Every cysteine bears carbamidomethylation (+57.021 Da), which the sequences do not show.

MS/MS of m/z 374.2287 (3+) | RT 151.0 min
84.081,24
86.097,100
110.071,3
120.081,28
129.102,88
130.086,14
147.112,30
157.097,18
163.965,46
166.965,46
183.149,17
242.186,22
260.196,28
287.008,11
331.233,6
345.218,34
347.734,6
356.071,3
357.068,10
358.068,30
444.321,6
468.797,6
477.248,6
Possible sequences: {"SPIEHLLALK": "near certain"}
PTMs: none | Error: -0.8 ppm | Explained intensity: 67% | Bonds covered: 7 of 9 | From protein: tRNA U34 carboxymethyltransferase (cmoB, Q88MX8) | Position in protein: 200-209 | Observed mass: 1119.664 Da | Order taken from the database: I3-E4, H5-L6
What each peak is:
84.081,24 immonium K-NH3
86.097,100 immonium L/I
110.071,3 immonium H
120.081,28 n/a
129.102,88 y1-H2O
130.086,14 y1-NH3
147.112,30 y1
157.097,18 a2
163.965,46 n/a
166.965,46 n/a
183.149,17 n/a
242.186,22 y2-H2O
260.196,28 y2
287.008,11 n/a
331.233,6 y3
345.218,34 y9+++
347.734,6 y6++
356.071,3 n/a
357.068,10 n/a
358.068,30 n/a
444.321,6 y4
468.797,6 y8++
477.248,6 internal PIEH

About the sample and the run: Species of origin: Pseudomonas putida KT2440. Sample details: strain: PaW85 (KT2440 isogenic); material: whole cells; genotype: truA deletion; medium: M9 glucose + casamino acids; time: mid-log phase. The protease here was trypsin. Measured on LTQ Orbitrap XL.